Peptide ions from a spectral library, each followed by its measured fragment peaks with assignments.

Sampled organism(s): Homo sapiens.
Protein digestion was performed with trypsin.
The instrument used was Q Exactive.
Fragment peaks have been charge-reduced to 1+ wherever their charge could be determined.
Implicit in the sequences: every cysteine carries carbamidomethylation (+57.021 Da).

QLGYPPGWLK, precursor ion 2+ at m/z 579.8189
110.071,"1"
129.102,"3" (y(1)-H2O+)
130.086,"2" (y(1)-NH3+)
136.076,"55" (imm(Y))
146.063,"2"
147.113,"7" (y(1)+)
158.158,"1"
158.168,"1"
159.092,"1" (imm(W))
167.055,"5"
178.053,"1"
193.097,"10"
196.144,"11"
197.128,"13"
214.155,"20" (a(2)+)
224.139,"7" (b(2)-H2O+)
225.123,"5" (b(2)-NH3+)
228.345,"2"
239.094,"2"
242.149,"7" (b(2)+)
254.149,"1"
260.195,"1" (y(2)+)
281.162,"1" (b(3)-H2O+)
299.170,"3" (b(3)+)
334.138,"1"
349.205,"15" (y(6)++)
357.066,"1"
407.722,"1"
416.228,"2"
417.213,"6"
438.214,"1" (int(PPGW))
444.223,"7" (b(4)-H2O+)
516.289,"1"
522.785,"3"
551.298,"3" (int(PPGWL))
561.236,"1"
569.309,"6"
600.349,"12" (y(5)+)
632.658,"2"
679.388,"2"
697.403,"100" (y(6)+)
724.795,"1"
854.444,"1"
917.488,"33" (y(8)+)
1050.591,"1"
1140.620,"53"
Assignment confidence: 99%

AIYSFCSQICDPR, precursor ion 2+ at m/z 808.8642
120.081,"6" (imm(F))
136.076,"41" (imm(Y))
157.133,"11" (a(2)+)
158.228,"10"
178.054,"5"
185.128,"9" (b(2)+)
186.027,"4"
187.840,"4"
272.171,"100" (y(2)+)
308.106,"4" (int(FC))
349.008,"4"
401.215,"4"
407.776,"4"
410.949,"4"
562.961,"4"
611.235,"4"
632.895,"8"
650.352,"8"
660.304,"5" (y(5)+)
759.718,"4"
780.395,"4"
841.392,"31"
875.401,"19" (y(7)+)
1035.425,"17" (y(8)+)
1103.582,"5"
1183.437,"5"
1269.527,"19" (y(10)+)
1299.704,"11"
1432.590,"7" (y(11)+)
Assignment confidence: 99%

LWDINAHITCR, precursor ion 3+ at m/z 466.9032
101.060,"6"
101.070,"6"
120.081,"13"
129.102,"10"
132.081,"6"
141.102,"33"
146.008,"6"
147.113,"7"
158.066,"18"
159.091,"25" (imm(W))
169.485,"6"
185.164,"9"
201.123,"17"
235.628,"8"
242.188,"6"
244.165,"7"
307.679,"6"
355.159,"18"
360.199,"13"
361.521,"9"
363.023,"7"
407.466,"10"
433.086,"10"
436.200,"17" (y(3)+)
457.276,"7"
488.256,"75"
492.755,"14" (y(8)++)
549.280,"8" (y(4)+)
554.116,"7"
579.315,"6"
585.328,"47"
601.341,"100"
614.347,"52"
632.293,"16"
634.784,"7"
636.457,"6"
643.802,"7"
670.414,"40"
680.412,"6"
686.340,"7" (y(5)+)
698.415,"74"
700.414,"34"
734.521,"6"
757.374,"7" (y(6)+)
797.483,"59"
871.418,"17" (y(7)+)
1099.530,"54" (y(9)+)
Assignment confidence: 99%